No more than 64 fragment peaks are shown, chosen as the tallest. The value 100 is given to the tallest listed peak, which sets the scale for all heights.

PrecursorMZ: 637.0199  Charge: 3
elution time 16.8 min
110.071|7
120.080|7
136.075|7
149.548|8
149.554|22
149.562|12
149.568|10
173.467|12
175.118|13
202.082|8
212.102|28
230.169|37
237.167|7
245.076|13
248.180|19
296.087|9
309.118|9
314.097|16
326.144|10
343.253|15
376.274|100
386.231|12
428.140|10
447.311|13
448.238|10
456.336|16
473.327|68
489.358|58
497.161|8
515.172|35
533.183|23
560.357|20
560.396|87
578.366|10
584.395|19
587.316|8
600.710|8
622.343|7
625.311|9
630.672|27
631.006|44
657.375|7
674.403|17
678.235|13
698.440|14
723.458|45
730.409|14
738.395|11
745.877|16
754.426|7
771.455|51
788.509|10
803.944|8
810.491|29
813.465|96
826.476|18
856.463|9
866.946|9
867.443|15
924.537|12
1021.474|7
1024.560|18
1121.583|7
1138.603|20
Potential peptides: {"[+229.1629]-LLQNDPNNPNSPK[+229.1629]": 0.99}
Modifications: a TMT 6/10/11-plex tag on the N-terminus and a TMT 6/10/11-plex tag on K13
Elemental formula: C77[13C]8H139N21[15N]2O26
Calculated mass: 1908.0471 Da
Precursor mass error: -4.8 ppm
Intensity explained: 41%
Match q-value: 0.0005
Neutral mass: 1908.038 Da
Marked peaks: tag ion (230.169), y2++ (237.167), internal PNN (326.144), b1 (343.253), y1 (376.274), y5++ (386.231), b2 (456.336), y2 (473.327), y3 (560.357), b3 (584.395), y4-NH3 (657.375), y4 (674.403), b4 (698.440), y5-NH3 (754.426), y5 (771.455), b5 (813.465), b7 (1024.560), b8-NH3 (1121.583), b8 (1138.603)

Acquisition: Species of origin: Thermochaetoides thermophila. Conditions of this sample: strain: CGMCC 3.17990; material: mycelium; medium: CCM medium; time: 3 days growth; temperature: 30, 50 and 55 °C mixed in one TMT set; fraction: 7. The proteins were cleaved with trypsin. Mass spectrometer Q Exactive Plus, fragmentation HCD.